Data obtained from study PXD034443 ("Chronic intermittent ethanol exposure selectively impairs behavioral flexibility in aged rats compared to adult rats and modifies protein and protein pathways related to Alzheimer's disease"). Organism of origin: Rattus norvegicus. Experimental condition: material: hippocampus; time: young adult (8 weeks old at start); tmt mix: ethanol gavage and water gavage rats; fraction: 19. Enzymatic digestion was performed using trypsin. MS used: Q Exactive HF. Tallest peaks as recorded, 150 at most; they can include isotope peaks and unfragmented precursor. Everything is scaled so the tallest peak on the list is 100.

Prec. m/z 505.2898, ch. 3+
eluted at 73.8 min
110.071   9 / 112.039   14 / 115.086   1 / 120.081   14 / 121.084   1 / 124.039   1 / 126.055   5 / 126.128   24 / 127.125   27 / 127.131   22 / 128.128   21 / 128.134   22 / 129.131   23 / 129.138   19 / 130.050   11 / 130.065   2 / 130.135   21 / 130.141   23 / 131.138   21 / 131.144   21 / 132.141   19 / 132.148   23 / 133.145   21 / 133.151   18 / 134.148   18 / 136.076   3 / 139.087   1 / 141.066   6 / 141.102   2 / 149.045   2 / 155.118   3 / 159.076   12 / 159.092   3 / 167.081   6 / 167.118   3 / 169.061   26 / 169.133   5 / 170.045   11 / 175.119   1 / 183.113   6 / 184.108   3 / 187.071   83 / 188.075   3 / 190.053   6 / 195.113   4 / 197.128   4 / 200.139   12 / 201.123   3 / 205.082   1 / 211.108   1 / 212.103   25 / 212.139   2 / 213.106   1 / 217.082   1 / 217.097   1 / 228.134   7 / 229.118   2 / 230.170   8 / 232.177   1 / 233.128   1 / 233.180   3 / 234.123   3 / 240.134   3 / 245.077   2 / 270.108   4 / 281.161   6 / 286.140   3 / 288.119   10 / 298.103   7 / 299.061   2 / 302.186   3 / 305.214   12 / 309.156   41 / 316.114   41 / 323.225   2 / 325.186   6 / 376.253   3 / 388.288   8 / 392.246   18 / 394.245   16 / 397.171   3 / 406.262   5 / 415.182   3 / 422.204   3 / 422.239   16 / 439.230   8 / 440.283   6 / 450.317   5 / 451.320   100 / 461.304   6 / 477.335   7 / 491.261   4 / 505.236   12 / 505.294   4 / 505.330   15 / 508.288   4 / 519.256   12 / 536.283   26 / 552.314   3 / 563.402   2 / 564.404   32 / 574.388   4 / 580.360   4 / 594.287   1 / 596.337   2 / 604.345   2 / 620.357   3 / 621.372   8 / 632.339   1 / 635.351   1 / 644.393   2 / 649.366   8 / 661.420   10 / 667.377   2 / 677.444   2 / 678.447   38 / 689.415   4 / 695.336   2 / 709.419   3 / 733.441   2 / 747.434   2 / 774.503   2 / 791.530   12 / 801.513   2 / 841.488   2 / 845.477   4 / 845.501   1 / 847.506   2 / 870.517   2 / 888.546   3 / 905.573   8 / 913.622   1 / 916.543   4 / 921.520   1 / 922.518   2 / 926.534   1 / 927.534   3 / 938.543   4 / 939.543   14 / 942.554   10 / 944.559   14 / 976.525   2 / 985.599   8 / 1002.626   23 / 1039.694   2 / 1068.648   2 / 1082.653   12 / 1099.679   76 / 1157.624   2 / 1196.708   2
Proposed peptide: [+42.0106]-SGEVPPNINIK[+304.2071]
Conf.: confident, 99%
Close rivals: none found
PTMs: acetylation on the N-terminus and a TMTpro tag on K11; Precursor error: +0.2 ppm; Share of listed intensity explained: 72%; Taxon: Rattus norvegicus; Order taken from the database: S1-G2
Identified fragments: 451.320 [y1]; 187.071 [b2]; 1099.679 [y7]; 316.114 [b3]; 309.156 [internal-PPN]; 678.447 [y3]; 564.404 [y2]; 127.125 [reporter]; 536.283 [internal-PPNIN]; 169.061 [b2-H2O]; 212.103 [internal-PN]; 126.128 [reporter]; 1002.626 [y6]; 129.131 [reporter]; 130.141 [reporter]; 132.148 [reporter]; 127.131 [reporter]; 128.134 [reporter]; 130.135 [reporter]; 131.144 [reporter]; 128.128 [reporter]; 131.138 [reporter]; 133.145 [reporter]; 129.138 [reporter]; 132.141 [reporter]; 134.148 [reporter]; 133.151 [reporter]; 422.239 [internal-PPNI]; 200.139 [internal-NI-CO]; 305.214 [tag ion]; 791.530 [y4]; 1082.653 [y7-NH3]; 159.076 [a2]; 288.119 [a3]; 661.420 [y3-NH3]; 985.599 [y6-NH3]; 439.230 [internal-PNIN]; 905.573 [y5]; 649.366 [internal-PPNINI]; 298.103 [b3-H2O]; 228.134 [internal-NI]; 325.186 [internal-PNI]; 169.133 [internal-VP-CO]; 195.113 [internal-PP]; 197.128 [internal-VP]; 184.108 [internal-PN-CO]; 415.182 [b4]; 201.123 [internal-EV-CO]; 397.171 [b4-H2O]; 552.314 [internal-PNINI]; 888.546 [y5-NH3]; 167.118 [internal-PP-CO]; 286.140 [internal-GEV]; 188.075 [b2 iso1]; 229.118 [internal-EV]; 774.503 [y4-NH3]; 211.108 [internal-EV-H2O]; 213.106 [internal-PN iso1]